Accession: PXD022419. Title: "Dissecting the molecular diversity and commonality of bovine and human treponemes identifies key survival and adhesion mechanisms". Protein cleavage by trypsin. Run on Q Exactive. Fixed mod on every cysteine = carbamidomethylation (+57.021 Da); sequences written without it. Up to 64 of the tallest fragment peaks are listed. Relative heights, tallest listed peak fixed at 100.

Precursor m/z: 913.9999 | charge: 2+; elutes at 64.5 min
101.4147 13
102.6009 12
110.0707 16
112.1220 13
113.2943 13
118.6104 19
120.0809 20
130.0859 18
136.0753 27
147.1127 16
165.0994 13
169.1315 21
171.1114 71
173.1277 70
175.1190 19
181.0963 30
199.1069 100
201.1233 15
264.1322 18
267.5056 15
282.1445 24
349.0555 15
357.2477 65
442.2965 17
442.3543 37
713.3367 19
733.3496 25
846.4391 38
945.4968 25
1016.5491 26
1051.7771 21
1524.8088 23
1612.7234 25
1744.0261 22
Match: SIPTPTTIAVINM[+15.9949]DPLK
Probability: 45%
Runners-up: SIPTPTTLAVINM[+15.9949]DPLK 45%
Mass alone cannot separate the I and L versions.
What each peak is (first sequence): 147.1127 is y1+, 357.2477 is y3+, 733.3496 is y6+, 846.4391 is y7+, 945.4968 is y8+, 1016.5491 is y9+, 201.1233 is b2+, 130.0859 is y1-NH3+, 173.1277 is a2+